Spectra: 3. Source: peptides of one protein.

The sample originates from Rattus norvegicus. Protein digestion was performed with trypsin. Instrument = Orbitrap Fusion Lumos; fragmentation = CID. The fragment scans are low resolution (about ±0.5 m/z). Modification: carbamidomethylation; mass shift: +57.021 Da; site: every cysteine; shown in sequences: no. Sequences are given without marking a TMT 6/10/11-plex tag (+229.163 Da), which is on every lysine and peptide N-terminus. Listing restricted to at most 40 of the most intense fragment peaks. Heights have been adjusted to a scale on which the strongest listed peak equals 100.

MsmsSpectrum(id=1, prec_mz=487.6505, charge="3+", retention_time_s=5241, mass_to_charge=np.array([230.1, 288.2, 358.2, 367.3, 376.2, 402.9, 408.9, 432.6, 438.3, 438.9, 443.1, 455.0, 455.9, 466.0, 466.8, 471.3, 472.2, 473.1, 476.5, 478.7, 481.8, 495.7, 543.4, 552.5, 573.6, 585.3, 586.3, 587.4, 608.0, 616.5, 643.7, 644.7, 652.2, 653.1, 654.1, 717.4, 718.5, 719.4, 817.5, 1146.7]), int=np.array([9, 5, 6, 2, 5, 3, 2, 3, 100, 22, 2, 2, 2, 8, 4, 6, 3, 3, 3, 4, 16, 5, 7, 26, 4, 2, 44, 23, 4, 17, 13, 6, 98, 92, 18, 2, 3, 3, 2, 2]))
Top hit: QLDAAKK (secure)
Ion assignments: 358.2 = b1; 367.3 = y2(2+); 376.2 = y1; 402.9 = y3(2+); 438.3 = y4(2+); 471.3 = b2; 481.8 = precursor-18(3+); 495.7 = y5(2+); 552.5 = y6(2+); 586.3 = b3; 587.4 = b3 13C

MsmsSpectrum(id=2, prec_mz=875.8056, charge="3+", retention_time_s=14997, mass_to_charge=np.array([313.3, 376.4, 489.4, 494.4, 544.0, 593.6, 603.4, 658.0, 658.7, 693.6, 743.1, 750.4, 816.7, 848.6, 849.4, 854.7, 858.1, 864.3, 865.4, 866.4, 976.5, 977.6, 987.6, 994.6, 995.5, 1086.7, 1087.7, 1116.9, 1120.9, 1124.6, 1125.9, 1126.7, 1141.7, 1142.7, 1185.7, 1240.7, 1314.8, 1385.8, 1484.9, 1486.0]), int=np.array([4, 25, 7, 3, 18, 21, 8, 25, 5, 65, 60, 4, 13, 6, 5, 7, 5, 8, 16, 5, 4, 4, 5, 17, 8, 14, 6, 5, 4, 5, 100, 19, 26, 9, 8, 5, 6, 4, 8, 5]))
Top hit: ELSTVDLVVEAVFEDM(ox)NLK (secure)
Ion assignments: 376.4 = y1; 489.4 = y2; 544.0 = b8(2+); 593.6 = b9(2+); 603.4 = y3; 658.0 = b10(2+); 693.6 = b11(2+); 743.1 = b12(2+); 750.4 = y4; 816.7 = b13(2+); 848.6 = y5-17; 865.4 = y5; 866.4 = y5 13C; 976.5 = y6-18; 977.6 = y6-17; 987.6 = b7; 994.6 = y6; 995.5 = y6 13C; 1086.7 = b8; 1087.7 = b8 13C; 1124.6 = y7-17; 1125.9 = b18(2+); 1141.7 = y7; 1142.7 = y7 13C; 1185.7 = b9; 1240.7 = y8; 1314.8 = b10; 1385.8 = b11; 1484.9 = b12; 1486.0 = b12 13C

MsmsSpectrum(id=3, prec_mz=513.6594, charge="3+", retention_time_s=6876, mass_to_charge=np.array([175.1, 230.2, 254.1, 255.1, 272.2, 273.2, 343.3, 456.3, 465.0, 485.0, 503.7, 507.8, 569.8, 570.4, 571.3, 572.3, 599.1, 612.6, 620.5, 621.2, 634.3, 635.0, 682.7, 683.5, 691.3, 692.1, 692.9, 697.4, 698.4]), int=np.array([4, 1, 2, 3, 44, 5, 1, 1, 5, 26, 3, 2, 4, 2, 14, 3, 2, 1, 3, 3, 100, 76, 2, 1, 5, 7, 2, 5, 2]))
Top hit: IIDKPIEPR (secure)
Ion assignments: 175.1 = y1; 255.1 = y2-17; 272.2 = y2; 465.0 = b4(2+); 485.0 = y6(2+); 507.8 = precursor-18(3+); 569.8 = b6(2+); 571.3 = b3; 572.3 = b3 13C; 599.1 = y8(2+); 634.3 = b7(2+)

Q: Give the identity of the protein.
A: Peroxisomal bifunctional enzyme (Ehhadh, P07896).

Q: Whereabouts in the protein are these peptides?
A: IIDKPIEPR (187-195), QLDAAKK (331-337), ELSTVDLVVEAVFEDMNLK (370-388).

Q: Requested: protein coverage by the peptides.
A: Coverage by residue: 35 of 722 (5%).